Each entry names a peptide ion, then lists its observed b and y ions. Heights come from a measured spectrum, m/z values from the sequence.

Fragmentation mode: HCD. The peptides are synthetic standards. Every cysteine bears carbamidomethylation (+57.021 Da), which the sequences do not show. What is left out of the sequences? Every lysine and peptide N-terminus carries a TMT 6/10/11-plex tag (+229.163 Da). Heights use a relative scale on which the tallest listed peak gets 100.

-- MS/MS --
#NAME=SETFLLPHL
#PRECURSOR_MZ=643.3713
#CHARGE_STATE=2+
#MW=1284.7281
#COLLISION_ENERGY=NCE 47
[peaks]
132.102 ... 1 = y1
269.161 ... 53 = y2
317.202 ... 12 = b1
366.214 ... 9 = y3
446.245 ... 33 = b2
547.292 ... 82 = b3
694.361 ... 100 = b4
807.445 ... 43 = b5
920.529 ... 4 = b6

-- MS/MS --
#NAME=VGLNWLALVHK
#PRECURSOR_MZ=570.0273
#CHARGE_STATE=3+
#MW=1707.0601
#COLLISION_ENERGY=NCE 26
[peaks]
257.171 ... 40 = y2(2+)
306.705 ... 20 = y3(2+)
363.247 ... 20 = y4(2+)
376.276 ... 30 = y1
398.766 ... 10 = y5(2+)
513.335 ... 100 = y2
612.403 ... 30 = y3
613.387 ... 20 = b4
666.903 ... 10 = b10(2+)
725.487 ... 20 = y4
796.524 ... 20 = y5
799.466 ... 30 = b5
912.550 ... 10 = b6
983.588 ... 40 = b7
1096.672 ... 20 = b8
1195.740 ... 20 = b9

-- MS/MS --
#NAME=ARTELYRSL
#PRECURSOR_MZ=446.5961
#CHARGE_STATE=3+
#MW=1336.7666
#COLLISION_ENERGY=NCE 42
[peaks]
132.102 ... 23 = y1
219.134 ... 17 = y2
229.158 ... 28 = b2(2+)
279.682 ... 6 = b3(2+)
301.207 ... 39 = b1
344.203 ... 96 = b4(2+)
375.235 ... 17 = y3
400.745 ... 39 = b5(2+)
457.308 ... 2 = b2
482.277 ... 30 = b6(2+)
519.291 ... 5 = y8(2+)
538.298 ... 100 = y4
558.356 ... 2 = b3
651.382 ... 37 = y5
687.399 ... 8 = b4
780.425 ... 17 = y6
800.483 ... 7 = b5
881.473 ... 11 = y7
963.546 ... 4 = b6

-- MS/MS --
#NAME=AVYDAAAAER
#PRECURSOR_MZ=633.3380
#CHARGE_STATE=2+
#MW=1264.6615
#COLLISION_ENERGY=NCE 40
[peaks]
175.119 ... 100 = y1
301.207 ... 66 = b1
304.162 ... 7 = y2
375.199 ... 17 = y3
400.276 ... 41 = b2
446.236 ... 10 = y4
517.273 ... 7 = y5
563.339 ... 11 = b3
588.310 ... 95 = y6
678.366 ... 68 = b4
703.337 ... 10 = y7
749.403 ... 43 = b5
820.440 ... 31 = b6
866.400 ... 13 = y8
891.477 ... 17 = b7
962.514 ... 4 = b8
965.469 ... 11 = y9

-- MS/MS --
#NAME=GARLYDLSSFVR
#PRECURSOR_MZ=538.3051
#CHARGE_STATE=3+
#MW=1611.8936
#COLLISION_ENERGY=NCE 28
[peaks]
120.081 ... 12 = imm F
175.119 ... 38 = y1
257.669 ... 12 = b3(2+)
274.187 ... 3 = y2
314.211 ... 3 = b4(2+)
358.229 ... 2 = b2
395.742 ... 2 = b5(2+)
421.256 ... 3 = y3
453.256 ... 100 = b6(2+)
508.288 ... 8 = y4
509.798 ... 4 = b7(2+)
553.314 ... 5 = b8(2+)
595.320 ... 23 = y5
596.830 ... 25 = b9(2+)
670.364 ... 42 = b10(2+)
708.404 ... 57 = y6
719.898 ... 20 = b11(2+)
823.431 ... 14 = y7
986.494 ... 7 = y8
1099.578 ... 6 = y9
1192.652 ... 4 = b9
1339.721 ... 4 = b10

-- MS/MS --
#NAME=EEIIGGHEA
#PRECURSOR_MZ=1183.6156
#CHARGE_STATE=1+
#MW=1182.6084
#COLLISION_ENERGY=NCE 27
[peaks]
356.156 ... 5 = y3
470.199 ... 9 = y5
488.255 ... 29 = b2
583.283 ... 17 = y6
601.339 ... 72 = b3
696.367 ... 18 = y7
714.424 ... 100 = b4
771.445 ... 40 = b5
825.410 ... 22 = y8
828.466 ... 54 = b6
965.525 ... 61 = b7
1094.568 ... 92 = b8